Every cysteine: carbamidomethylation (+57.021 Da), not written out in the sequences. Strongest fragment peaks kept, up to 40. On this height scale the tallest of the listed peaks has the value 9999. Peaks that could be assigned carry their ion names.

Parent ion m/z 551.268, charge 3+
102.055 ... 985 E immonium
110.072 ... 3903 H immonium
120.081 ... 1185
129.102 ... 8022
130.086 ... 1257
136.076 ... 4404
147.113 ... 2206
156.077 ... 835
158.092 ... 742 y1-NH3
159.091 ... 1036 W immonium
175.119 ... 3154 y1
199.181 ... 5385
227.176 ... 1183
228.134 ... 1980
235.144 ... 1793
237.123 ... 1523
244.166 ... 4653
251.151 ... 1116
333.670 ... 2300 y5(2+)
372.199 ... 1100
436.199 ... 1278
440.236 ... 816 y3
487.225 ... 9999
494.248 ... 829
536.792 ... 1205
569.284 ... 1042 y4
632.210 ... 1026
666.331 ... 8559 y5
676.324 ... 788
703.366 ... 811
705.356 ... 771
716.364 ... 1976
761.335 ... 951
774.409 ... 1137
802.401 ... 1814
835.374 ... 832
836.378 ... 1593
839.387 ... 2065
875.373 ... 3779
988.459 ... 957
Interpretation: WEKEGDQLPEQHR (prob. 90%)
Formula: C71H106N22O24; Theoretical neutral mass: 1650.7750 Da; Backbone bonds with an ion: 4 of 12; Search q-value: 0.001; From protein: Basement membrane-specific heparan sulfate proteoglycan core protein (DPMN_129146, A0A9D4H579); Residues: 739-751; Residues the ladder does not order: W1-L8, Q11-H12

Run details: Sample: Dreissena rostriformis bugensis. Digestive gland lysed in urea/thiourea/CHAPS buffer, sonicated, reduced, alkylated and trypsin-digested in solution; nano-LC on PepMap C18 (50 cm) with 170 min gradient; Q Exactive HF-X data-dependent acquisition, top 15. The sample: material: digestive gland. Proteins were subjected to digestion with trypsin. The instrument was Q Exactive HF-X.